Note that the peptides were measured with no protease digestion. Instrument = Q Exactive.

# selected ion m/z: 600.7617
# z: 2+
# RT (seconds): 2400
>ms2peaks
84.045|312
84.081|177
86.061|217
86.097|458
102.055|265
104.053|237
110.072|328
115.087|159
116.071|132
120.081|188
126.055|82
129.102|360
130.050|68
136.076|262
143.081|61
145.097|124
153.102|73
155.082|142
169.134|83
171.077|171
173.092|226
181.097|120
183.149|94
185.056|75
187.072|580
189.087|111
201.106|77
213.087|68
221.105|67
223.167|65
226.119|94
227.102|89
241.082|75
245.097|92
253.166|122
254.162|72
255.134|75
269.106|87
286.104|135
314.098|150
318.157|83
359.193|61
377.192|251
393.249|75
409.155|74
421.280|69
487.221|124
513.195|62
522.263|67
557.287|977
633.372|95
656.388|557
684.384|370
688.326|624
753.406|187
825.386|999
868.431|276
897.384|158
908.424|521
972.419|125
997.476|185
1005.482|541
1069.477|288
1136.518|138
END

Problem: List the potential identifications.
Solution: MPM[Oxidation]HMPRMPG
ID confidence: 0.95

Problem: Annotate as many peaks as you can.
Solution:
104.053: imm. M
110.072: imm. H
155.082: y2-H2O+
173.092: y2+
201.106: a2+
513.195: b4+
522.263: int(HMPR)
557.287: y5+
688.326: y6+
825.386: y7+
897.384: b7+
908.424: y8-CH4SO+
972.419: y8+
1005.482: y9-CH4SO+
1069.477: y9+

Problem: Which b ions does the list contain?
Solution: b4 and b7.

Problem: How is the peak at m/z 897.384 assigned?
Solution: You are looking at b7+ at m/z 897.384, which corresponds to the first 7 residues (MPMHMPR), charge 1+.

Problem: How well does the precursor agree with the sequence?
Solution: By calculation the m/z is 600.7609, which means an error of +1.4 ppm.